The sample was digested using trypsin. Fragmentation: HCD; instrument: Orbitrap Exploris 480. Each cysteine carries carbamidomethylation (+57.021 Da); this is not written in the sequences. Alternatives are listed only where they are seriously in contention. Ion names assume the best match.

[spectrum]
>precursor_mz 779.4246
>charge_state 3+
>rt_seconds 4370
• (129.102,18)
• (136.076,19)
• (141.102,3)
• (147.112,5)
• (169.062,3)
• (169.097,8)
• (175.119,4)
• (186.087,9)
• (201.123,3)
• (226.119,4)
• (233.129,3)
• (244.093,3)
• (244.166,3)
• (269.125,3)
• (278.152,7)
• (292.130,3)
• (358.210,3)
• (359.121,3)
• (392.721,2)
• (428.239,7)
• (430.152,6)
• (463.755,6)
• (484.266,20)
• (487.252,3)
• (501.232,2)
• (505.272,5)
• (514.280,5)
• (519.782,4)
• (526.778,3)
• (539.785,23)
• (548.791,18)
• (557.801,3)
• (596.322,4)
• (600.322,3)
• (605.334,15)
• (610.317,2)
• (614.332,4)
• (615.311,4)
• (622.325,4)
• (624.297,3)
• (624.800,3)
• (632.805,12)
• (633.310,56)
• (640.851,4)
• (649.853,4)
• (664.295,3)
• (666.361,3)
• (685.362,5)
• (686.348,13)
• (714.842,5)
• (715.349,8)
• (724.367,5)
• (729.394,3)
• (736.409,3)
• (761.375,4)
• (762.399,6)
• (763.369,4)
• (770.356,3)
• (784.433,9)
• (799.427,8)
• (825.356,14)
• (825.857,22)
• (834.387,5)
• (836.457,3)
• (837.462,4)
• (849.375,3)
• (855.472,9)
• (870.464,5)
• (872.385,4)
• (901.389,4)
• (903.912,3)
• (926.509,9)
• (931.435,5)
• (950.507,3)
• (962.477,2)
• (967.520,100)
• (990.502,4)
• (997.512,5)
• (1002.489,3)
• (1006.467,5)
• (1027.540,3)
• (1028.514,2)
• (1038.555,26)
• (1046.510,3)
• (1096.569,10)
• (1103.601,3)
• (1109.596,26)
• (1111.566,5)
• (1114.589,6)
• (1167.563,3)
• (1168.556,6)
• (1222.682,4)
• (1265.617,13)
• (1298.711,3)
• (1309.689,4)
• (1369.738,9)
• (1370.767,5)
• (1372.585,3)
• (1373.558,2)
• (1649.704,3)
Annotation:
y1-H2O+ 129.102
internal AP-CO 141.102
y1+ 147.112
internal AP 169.097
internal GAG 186.087
internal SL 201.123
internal EN 244.093
y2+ 244.166
b4+ 358.210
b10++ 392.721
b11++ 428.239
b12++ 463.755
y9++ 484.266
y4+ 487.252
b13-H2O++ 505.272
b13++ 514.280
y10++ 519.782
b14-H2O++ 548.791
b14++ 557.801
b8-H2O+ 596.322
b15-H2O++ 605.334
internal PAIAQE 610.317
b8+ 614.332
y5+ 615.311
b16-H2O++ 640.851
b16++ 649.853
b9+ 685.362
y6+ 686.348
b10+ 784.433
y7+ 799.427
b11-H2O+ 837.462
b11+ 855.472
y8+ 870.464
b12+ 926.509
y9-NH3+ 950.507
y9+ 967.520
b13+ 1027.540
y10+ 1038.555
b14-H2O+ 1096.569
y11+ 1109.596
b14+ 1114.589
y12+ 1222.682
b16+ 1298.711
y13+ 1309.689
b17+ 1369.738
Likeliest peptide: KAGTAGAGAVAATSLAAPAIAQENPK [0.99]
Mods: none
Error: +1.0 ppm
Order not fixed by the main ion series: K1-T4, A5-G8, E23-N24